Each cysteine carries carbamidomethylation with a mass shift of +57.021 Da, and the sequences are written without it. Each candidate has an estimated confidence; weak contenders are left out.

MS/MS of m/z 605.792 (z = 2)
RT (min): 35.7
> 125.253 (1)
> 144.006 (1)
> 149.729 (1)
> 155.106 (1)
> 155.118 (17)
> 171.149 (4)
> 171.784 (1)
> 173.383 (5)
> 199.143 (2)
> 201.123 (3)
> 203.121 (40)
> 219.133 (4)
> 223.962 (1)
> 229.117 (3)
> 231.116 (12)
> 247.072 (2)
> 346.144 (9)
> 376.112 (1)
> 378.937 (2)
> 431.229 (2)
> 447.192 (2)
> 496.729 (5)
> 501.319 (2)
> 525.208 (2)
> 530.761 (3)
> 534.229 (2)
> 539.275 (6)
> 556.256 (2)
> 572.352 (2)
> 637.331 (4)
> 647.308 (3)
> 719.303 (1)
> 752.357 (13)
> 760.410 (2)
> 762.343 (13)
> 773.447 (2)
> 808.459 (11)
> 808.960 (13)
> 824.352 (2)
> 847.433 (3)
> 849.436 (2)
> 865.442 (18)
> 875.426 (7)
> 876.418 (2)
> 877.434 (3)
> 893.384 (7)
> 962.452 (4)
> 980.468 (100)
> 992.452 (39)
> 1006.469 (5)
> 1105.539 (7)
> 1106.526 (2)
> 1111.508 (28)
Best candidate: VMN[+0.9840]LDRFDLS [0.99]
Elemental formula: C52H83N13O18S; Backbone bonds with an ion: 7 of 9; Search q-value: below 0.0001; Protein match: Catalase-peroxidase (katG, A0A0D8FQQ1); Taxon: Ferrimicrobium acidiphilum; Neutral mass: 1209.569 Da; Order not shown by the fragments: R6-D8
Ions assigned: y2 219.133, y5 637.331, y6 752.357, y7 865.442, y8 980.468, y9 1111.508, y9++ 556.256, b2 231.116, b3 346.144, b8 992.452, b8++ 496.729, b9 1105.539, y2-H2O 201.123, y7-H2O 847.433, y8-H2O 962.452, a2 203.121, N[+0.9840]L internal 229.117, MN[+0.9840] internal 247.072, DRFD internal 534.229

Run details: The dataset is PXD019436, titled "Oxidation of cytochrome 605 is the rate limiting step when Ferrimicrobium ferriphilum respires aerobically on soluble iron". Sample organism: Ferrimicrobium acidiphilum DSM 19497. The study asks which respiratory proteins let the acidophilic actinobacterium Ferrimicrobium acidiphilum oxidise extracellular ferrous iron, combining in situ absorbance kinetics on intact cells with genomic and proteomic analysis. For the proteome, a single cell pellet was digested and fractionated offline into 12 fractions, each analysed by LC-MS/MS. For digestion, trypsin was used. The measurements used Orbitrap Fusion as the mass spectrometer and HCD for fragmentation.